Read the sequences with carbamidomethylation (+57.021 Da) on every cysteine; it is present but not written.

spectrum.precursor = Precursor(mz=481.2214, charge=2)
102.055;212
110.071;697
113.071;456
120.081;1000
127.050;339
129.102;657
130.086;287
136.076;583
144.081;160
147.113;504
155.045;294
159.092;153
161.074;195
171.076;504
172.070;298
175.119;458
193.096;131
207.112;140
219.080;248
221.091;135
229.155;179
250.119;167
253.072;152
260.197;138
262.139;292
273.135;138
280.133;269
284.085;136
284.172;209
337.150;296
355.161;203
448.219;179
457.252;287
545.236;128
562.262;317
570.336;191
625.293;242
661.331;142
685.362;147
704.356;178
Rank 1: GNEVNWDK [99%]
Calculated mass: 960.4301 Da
Precursor error: -1.9 ppm
Protein: UTP--glucose-1-phosphate uridylyltransferase (NCU02797, Q7SEL5)
Protein's organism: Neurospora crassa
Precursor neutral mass: 960.428 Da
Order not fixed by the main ion series: G1-N2
Identified fragments:
102.055;212 Imm-E
110.071;697 ?
113.071;456 ?
120.081;1000 ?
127.050;339 ?
129.102;657 y1-H2O
130.086;287 y1-NH3
136.076;583 ?
144.081;160 ?
147.113;504 y1
155.045;294 b2-NH3
159.092;153 Imm-W
161.074;195 ?
171.076;504 ?
172.070;298 b2
175.119;458 ?
193.096;131 ?
207.112;140 ?
219.080;248 ?
221.091;135 ?
229.155;179 ?
250.119;167 ?
253.072;152 ?
260.197;138 ?
262.139;292 y2
273.135;138 ?
280.133;269 ?
284.085;136 b3-NH3
284.172;209 ?
337.150;296 ?
355.161;203 ?
448.219;179 y3
457.252;287 ?
545.236;128 y4-NH3
562.262;317 y4
570.336;191 ?
625.293;242 ?
661.331;142 y5
685.362;147 ?
704.356;178 ?

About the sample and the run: Derived from Neurospora crassa. Cleaved with trypsin. The peptides were measured on Q Exactive.